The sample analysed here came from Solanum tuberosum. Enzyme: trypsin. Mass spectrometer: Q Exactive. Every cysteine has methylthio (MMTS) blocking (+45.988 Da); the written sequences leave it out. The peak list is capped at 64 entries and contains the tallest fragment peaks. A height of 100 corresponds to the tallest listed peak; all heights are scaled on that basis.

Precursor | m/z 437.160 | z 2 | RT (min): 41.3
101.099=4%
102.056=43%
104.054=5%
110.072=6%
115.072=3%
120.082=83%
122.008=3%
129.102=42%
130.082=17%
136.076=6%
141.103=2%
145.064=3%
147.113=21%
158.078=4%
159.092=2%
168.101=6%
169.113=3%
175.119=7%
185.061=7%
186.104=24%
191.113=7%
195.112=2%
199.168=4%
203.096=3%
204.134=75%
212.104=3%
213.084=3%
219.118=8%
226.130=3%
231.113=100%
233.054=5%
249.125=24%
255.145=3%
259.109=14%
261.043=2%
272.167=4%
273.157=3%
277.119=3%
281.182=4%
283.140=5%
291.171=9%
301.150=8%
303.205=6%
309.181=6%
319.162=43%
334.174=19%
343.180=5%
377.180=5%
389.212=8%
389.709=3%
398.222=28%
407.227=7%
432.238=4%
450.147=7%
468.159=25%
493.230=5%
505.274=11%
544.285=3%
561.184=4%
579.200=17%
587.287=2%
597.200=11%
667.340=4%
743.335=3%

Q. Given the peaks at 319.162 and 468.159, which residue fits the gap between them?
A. Delta = 148.997; match: cysteine (C) with methylthio (MMTS) blocking (residue mass 148.997).

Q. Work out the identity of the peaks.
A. 147.11 -> y1 +K, 204.13 -> y2 +G, 319.16 -> y3 +D, 468.16 -> y4 +C, 597.20 -> y5 +E, 277.12 -> b2 +EF, 129.10 -> y1-H2O, 301.15 -> y3-H2O, 450.15 -> y4-H2O, 259.11 -> b2-H2O, 102.06 -> a1, 249.13 -> a2, 120.08 -> F immonium

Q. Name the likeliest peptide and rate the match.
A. EFECDGK, 98%